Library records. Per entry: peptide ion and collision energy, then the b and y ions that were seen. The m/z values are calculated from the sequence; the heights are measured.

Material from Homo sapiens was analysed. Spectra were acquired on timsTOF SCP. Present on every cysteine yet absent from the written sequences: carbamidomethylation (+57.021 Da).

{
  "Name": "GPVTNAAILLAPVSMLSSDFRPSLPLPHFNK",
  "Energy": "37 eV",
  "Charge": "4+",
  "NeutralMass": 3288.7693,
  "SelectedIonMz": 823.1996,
  "mass": [355.198, 408.224, 526.798, 540.278, 545.283, 611.315, 642.336, 724.399, 726.909, 827.939, 837.483, 871.455, 927.997, 950.567, 1021.604, 1086.567, 1135.094, 1227.154],
  "h": [83.38, 73.04, 15.09, 43.65, 74.61, 59.56, 40.48, 60.34, 87.30, 82.60, 43.65, 79.39, 64.30, 85.73, 65.09, 72.25, 51.60, 100.00],
  "ion": ["b4", "y3", "y9^2+", "b6", "y4", "b7", "y5", "b8", "y12^2+", "y14^2+", "b9", "y15^2+", "y16^2+", "b10", "b11", "y19^2+", "y20^2+", "y22^2+"]
}

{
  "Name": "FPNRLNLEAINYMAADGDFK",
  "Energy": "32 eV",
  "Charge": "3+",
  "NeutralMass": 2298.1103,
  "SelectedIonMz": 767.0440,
  "mass": [245.128, 294.181, 359.171, 362.169, 371.703, 409.208, 427.689, 428.245, 466.230, 492.767, 509.221, 515.273, 528.285, 566.242, 581.257, 584.827, 622.784, 628.357, 641.849, 652.294, 658.303, 722.824, 723.331, 723.380, 742.399, 779.366, 788.901, 824.419, 854.371, 855.484, 859.938, 917.451, 945.962, 984.526, 1003.475, 1017.435, 1028.002, 1055.563, 1076.528, 1077.010, 1131.478, 1168.647, 1244.562, 1282.690, 1315.599, 1445.754],
  "h": [11.82, 15.42, 11.32, 14.67, 22.51, 14.93, 9.83, 34.33, 15.80, 51.37, 13.18, 8.70, 82.96, 22.77, 50.24, 43.77, 12.68, 9.83, 100.00, 80.62, 15.55, 14.43, 70.41, 46.02, 22.77, 27.98, 22.77, 17.04, 58.11, 10.70, 10.20, 9.70, 8.46, 13.43, 13.31, 34.33, 6.47, 29.35, 12.19, 10.32, 22.39, 8.70, 3.61, 5.97, 2.24, 5.85],
  "ion": ["b2", "y2", "b3", "y7^2+", "b6^2+", "y3", "y8^2+", "b7^2+", "y4", "b8^2+", "y9^2+", "b4", "b9^2+", "y10^2+", "y5", "b10^2+", "y11^2+", "b5", "b11^2+", "y6", "y12^2+", "y13^2+", "y7", "b12^2+", "b6", "y14^2+", "b13^2+", "b14^2+", "y8", "b7", "b15^2+", "b16^2+", "b17^2+", "b8", "b18^2+", "y9", "y18^2+", "b9", "y19^2+", "b19^2+", "y10", "b10", "y11", "b11", "y12", "b12"]
}

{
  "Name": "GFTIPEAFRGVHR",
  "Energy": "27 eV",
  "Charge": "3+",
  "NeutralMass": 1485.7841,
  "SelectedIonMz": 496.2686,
  "mass": [306.145, 312.178, 386.222, 411.246, 421.741, 468.268, 486.262, 534.789, 591.331, 624.369, 641.854, 715.389, 863.430, 1068.570],
  "h": [9.41, 10.14, 10.69, 6.67, 16.35, 6.39, 13.06, 100.00, 22.92, 8.04, 38.26, 9.68, 6.03, 9.86],
  "ion": ["b3", "y2", "y6^2+", "y3", "y7^2+", "y4", "y8^2+", "y9^2+", "y10^2+", "y5", "y11^2+", "y12^2+", "b8", "y9"]
}

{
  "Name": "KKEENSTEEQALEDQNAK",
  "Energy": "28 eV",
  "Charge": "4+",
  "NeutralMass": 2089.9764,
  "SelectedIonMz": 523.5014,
  "mass": [315.166, 332.193, 386.240, 409.206, 460.251, 473.727, 515.282, 538.249, 575.278, 602.278, 629.325, 637.797, 704.321, 716.357, 816.373, 817.405, 853.379, 888.442, 946.448, 1075.490],
  "h": [66.50, 48.90, 41.21, 79.69, 37.35, 46.14, 91.75, 47.24, 63.72, 72.51, 48.34, 41.75, 100.00, 53.86, 55.52, 51.66, 47.24, 58.79, 46.14, 28.03],
  "ion": ["b5^2+", "y3", "b3", "y7^2+", "y4", "b8^2+", "b4", "b9^2+", "y5", "b10^2+", "b5", "y11^2+", "y6", "b6", "b14^2+", "y7", "y15^2+", "y8", "b8", "b9"]
}

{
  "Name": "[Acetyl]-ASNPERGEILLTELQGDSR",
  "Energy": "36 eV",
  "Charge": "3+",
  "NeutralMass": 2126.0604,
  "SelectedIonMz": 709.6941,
  "mass": [262.151, 377.178, 434.199, 453.220, 498.741, 555.283, 562.258, 611.825, 675.342, 697.326, 754.348, 804.385, 883.390, 905.432, 906.976, 933.466, 963.998, 996.474, 1018.516, 1109.559, 1222.643, 1323.690],
  "h": [41.06, 61.57, 84.72, 82.62, 72.61, 69.48, 79.98, 39.48, 89.45, 39.48, 28.42, 55.27, 51.07, 72.61, 63.67, 34.20, 100.00, 47.90, 26.83, 48.41, 37.38, 18.95],
  "ion": ["y2", "y3", "y4", "y8^2+", "b9^2+", "b10^2+", "y5", "b11^2+", "y6", "b6", "b7", "y7", "b8", "y8", "y16^2+", "b17^2+", "y17^2+", "b9", "y9", "b10", "b11", "b12"]
}

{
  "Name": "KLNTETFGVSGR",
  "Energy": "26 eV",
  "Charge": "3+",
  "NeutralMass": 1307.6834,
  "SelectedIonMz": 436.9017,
  "mass": [319.172, 344.187, 356.229, 418.241, 457.277, 475.262, 586.320, 622.331, 687.367, 723.378, 834.436, 891.457],
  "h": [70.61, 68.85, 61.18, 52.93, 54.69, 100.00, 44.12, 58.84, 95.90, 42.94, 28.25, 12.94],
  "ion": ["y3", "b6^2+", "b3", "y4", "b4", "y5", "b5", "y6", "b6", "y7", "b7", "b8"]
}

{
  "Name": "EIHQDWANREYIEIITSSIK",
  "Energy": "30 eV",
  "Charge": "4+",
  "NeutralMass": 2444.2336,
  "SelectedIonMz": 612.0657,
  "mass": [260.197, 347.229, 434.261, 535.309, 640.294, 648.358, 648.393, 721.826, 761.477, 842.889, 899.431],
  "h": [88.38, 44.19, 26.37, 42.63, 73.63, 82.96, 83.74, 89.16, 41.09, 100.00, 7.75],
  "ion": ["y2", "y3", "y4", "y5", "b10^2+", "y11^2+", "y6", "b11^2+", "y7", "b13^2+", "b14^2+"]
}

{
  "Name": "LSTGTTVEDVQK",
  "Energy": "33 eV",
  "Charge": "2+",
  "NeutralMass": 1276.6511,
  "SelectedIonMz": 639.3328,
  "mass": [275.171, 359.193, 374.240, 460.240, 489.267, 618.309, 717.378, 789.399, 818.425, 904.426, 919.473, 976.495, 1077.542, 1164.574],
  "h": [48.75, 89.26, 63.62, 40.50, 87.60, 100.00, 83.45, 91.75, 69.43, 23.96, 46.29, 85.11, 40.50, 70.26],
  "ion": ["y2", "b4", "y3", "b5", "y4", "y5", "y6", "b8", "y7", "b9", "y8", "y9", "y10", "y11"]
}

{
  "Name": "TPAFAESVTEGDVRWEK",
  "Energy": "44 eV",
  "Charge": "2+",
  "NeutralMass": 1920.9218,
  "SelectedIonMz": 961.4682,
  "mass": [270.145, 417.213, 462.235, 488.250, 617.293, 618.336, 717.404, 803.393, 889.453, 904.441, 1018.495, 1119.543, 1218.611, 1305.643],
  "h": [87.50, 29.42, 100.00, 50.00, 51.46, 60.30, 51.46, 24.27, 25.73, 44.12, 65.43, 44.12, 66.89, 42.65],
  "ion": ["b3", "b4", "y3", "b5", "b6", "y4", "y5", "b8", "y7", "b9", "y8", "y9", "y10", "y11"]
}

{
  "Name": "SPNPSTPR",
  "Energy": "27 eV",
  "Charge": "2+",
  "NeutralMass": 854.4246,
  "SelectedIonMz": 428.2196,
  "mass": [272.172, 299.135, 373.219, 396.188, 460.251, 557.304, 584.267, 671.347, 681.320, 768.400],
  "h": [42.99, 15.95, 48.83, 25.49, 100.00, 73.93, 20.24, 31.71, 10.50, 12.45],
  "ion": ["y2", "b3", "y3", "b4", "y4", "y5", "b6", "y6", "b7", "y7"]
}